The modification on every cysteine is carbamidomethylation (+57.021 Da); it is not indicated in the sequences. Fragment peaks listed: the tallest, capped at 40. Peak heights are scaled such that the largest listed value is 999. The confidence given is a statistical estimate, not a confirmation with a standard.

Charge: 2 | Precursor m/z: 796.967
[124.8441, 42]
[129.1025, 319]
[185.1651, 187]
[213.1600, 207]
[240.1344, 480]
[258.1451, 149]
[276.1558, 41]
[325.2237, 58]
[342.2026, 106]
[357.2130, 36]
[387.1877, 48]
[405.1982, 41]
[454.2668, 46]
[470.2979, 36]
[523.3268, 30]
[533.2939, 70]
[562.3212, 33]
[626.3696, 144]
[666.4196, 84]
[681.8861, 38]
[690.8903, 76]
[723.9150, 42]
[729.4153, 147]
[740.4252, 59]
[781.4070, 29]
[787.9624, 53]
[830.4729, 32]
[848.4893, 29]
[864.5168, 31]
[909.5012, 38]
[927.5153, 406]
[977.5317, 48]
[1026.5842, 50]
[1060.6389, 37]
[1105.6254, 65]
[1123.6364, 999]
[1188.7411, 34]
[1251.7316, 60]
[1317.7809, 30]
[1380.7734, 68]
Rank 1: IVEKPVPTPVKEEK 99%
Modified residues: none; Formula: C73H125N17O22; Bond coverage: 11 of 13
Peak annotations: 1123.6364 (y10) | 927.5153 (y8) | 129.1025 (y1-H2O) | 213.1600 (b2) | 185.1651 (a2) | 258.1451 (y2-H2O) | 729.4153 (y6) | 626.3696 (y11(2+)) | 342.2026 (b3) | 666.4196 (b6) | 690.8903 (y12(2+)) | 533.2939 (y4) | 1380.7734 (y12) | 1105.6254 (y10-H2O) | 1251.7316 (y11) | 740.4252 (y13(2+)) | 325.2237 (KPV internal) | 787.9624 (precursor-H2O(2+)) | 1026.5842 (y9) | 387.1877 (y3-H2O) | 454.2668 (VEKP internal) | 723.9150 (b13(2+)) | 276.1558 (y2) | 405.1982 (y3) | 909.5012 (y8-H2O) | 681.8861 (y12-H2O(2+)) | 1060.6389 (b10) | 357.2130 (VEK internal) | 470.2979 (b4) | 1188.7411 (b11) | 562.3212 (y10(2+)) | 864.5168 (b8) | 1317.7809 (b12) | 523.3268 (PTPVK internal)

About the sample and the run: The origin of the sample is Segatella baroniae B14. Experimental condition: strain: B14; material: cells; medium: M2-B. Digestion was done with trypsin. Setup: Q Exactive HF, HCD.